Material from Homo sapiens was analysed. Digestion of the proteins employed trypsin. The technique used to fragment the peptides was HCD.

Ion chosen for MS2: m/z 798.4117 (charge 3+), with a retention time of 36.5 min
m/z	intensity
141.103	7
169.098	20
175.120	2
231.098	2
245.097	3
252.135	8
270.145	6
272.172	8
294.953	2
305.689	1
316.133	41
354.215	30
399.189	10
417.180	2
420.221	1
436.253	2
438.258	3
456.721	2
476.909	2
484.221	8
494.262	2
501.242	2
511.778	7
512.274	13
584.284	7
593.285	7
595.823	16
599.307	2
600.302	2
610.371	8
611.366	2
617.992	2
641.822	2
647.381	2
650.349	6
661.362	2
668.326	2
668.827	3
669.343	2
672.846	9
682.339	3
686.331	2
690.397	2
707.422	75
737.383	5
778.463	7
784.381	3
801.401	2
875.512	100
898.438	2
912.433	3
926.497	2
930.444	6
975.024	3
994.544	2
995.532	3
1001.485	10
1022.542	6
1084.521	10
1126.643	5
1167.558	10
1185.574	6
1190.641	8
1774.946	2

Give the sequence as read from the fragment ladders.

Precursor m/z = 798.4117, charge = 3+, neutral mass = 2392.213 Da.

For the y series, read from the C-terminus and start from water plus a proton (19.018):
y1 175.120: +156.102 = R
y2 272.172: +97.052 = P
y ion 610.371: +338.199 = a gap of unknown composition
y ion 707.422: +97.051 = P
y ion 778.463: +71.041 = A
y ion 875.512: +97.049 = P
y ion 1022.542: +147.030 = M(+15.99)
y ion 1190.641: +168.099 = perhaps A + P (order unknown)
End of the y ladder to MH+: 1202.58 = a gap of unknown composition

b ions: N-terminus first, starting mass one proton (1.007):
b2 169.098: +168.091 = perhaps A + P (order unknown)
b3 270.145: +101.047 = T
b4 399.189: +129.044 = E
b5 512.274: +113.085 = L/I
b6 599.307: +87.033 = S
b8 801.401: +202.094 = perhaps A + M, or T + T (order unknown)
b9 930.444: +129.043 = E
b10 1001.485: +71.041 = A

Given the precursor mass, the b ion at 1001.485 and the y ion at 1190.641 break bonds that are 202.10 apart: possibly T + T

Partial sequence: {168.091}TELS{202.094}EA{202.10}{168.099}M(ox)PAP{338.199}PR. L is written for L/I.

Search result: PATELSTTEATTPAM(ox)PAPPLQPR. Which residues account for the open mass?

168.091: PA, 168.090 by calculation
202.094: TT, 202.095 by calculation
202.10: TT, 202.095 by calculation
168.099: PA, 168.090 by calculation
338.199: PLQ, 338.195 by calculation
The peptide's calculated mass is 2392.194 Da.

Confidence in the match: very strong
Marked peaks: 141.10 (a2); 169.10 (b2); 175.12 (y1); 231.10 (internal TE); 245.10 (internal M(ox)P); 252.14 (b3-H2O); 270.15 (b3); 272.17 (y2); 305.69 (y5++); 316.13 (internal PAM(ox)); 354.22 (y6++); 399.19 (b4); 417.18 (internal TPAM(ox)); 438.26 (y8++); 484.22 (internal PAM(ox)PA); 494.26 (b5-H2O); 511.78 (y9++); 512.27 (b5); 595.82 (y11++); 599.31 (b6); 610.37 (y5); 682.34 (b7-H2O); 690.40 (y6-NH3); 707.42 (y6); 778.46 (y7); 801.40 (b8); 875.51 (y8); 912.43 (b9-H2O); 930.44 (b9); 1001.49 (b10); 1022.54 (y9); 1084.52 (b11-H2O); 1126.64 (y11-CH4SO); 1185.57 (b12-H2O); 1190.64 (y11)